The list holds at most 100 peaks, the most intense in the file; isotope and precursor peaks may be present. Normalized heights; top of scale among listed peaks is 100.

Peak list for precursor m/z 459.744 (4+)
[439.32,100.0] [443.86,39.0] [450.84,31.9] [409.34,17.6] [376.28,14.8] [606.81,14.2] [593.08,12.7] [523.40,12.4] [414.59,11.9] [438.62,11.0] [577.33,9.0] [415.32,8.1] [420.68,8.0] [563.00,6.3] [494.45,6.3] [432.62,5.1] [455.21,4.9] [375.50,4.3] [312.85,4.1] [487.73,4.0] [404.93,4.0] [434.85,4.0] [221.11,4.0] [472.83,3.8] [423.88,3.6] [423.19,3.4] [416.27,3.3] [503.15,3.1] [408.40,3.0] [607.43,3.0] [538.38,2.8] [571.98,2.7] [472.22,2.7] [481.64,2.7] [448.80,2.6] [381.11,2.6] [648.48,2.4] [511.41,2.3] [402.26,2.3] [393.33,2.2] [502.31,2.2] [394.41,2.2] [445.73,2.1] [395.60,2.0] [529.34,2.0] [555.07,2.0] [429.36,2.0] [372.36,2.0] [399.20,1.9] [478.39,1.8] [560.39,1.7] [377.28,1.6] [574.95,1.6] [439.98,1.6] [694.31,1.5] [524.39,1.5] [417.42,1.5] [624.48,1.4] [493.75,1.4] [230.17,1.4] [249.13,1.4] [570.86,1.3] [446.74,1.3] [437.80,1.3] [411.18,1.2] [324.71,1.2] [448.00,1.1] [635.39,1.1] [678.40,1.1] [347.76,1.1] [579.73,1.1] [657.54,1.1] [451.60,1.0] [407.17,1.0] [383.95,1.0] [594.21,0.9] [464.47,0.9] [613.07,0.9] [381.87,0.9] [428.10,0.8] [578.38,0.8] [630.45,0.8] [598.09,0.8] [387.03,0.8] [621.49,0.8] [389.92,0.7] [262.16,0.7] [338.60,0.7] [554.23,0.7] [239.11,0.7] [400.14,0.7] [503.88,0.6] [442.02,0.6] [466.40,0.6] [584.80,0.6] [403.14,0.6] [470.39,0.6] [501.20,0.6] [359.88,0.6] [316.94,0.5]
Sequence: (+229.16)-SM(+15.99)ETHIMHTFK(+229.16) [80%]; (+229.16)-SMETHIM(+15.99)HTFK(+229.16) [15%]
These differ only in where the modification sits.
Measured neutral mass: 1834.947 Da
Labelled peaks (first sequence): 376.28 y1 +K(+229.16) | 523.40 y2 +F | 571.98 y7^2+ | 415.32 y8^3+ +T | 593.08 b3 +(+229.16)-SM(+15.99)E | 606.81 b8^2+ | 438.62 b9^3+ or y5-17^2+ | 377.28 y1 M+1 | 524.39 y2 M+1 | 594.21 b3 M+1

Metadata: In terms of species, the sample is from Homo sapiens. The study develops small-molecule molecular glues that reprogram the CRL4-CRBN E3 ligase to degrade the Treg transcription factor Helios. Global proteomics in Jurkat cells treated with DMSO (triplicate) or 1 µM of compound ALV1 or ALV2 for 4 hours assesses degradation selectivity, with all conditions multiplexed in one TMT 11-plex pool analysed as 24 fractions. Recorded for this sample: run type: fraction series; strain: Jurkat; material: cells; health: T-cell acute lymphoblastic leukemia cell line; time: 4 hours; tmt channels: vehicle (DMSO) x3, ALV1 1 µM, ALV2 1 µM; fraction: 14. Cleavage enzyme: trypsin. MS/MS on Orbitrap Fusion Lumos, fragmentation by CID. Fragment masses are of low resolution, good to about 0.5 m/z.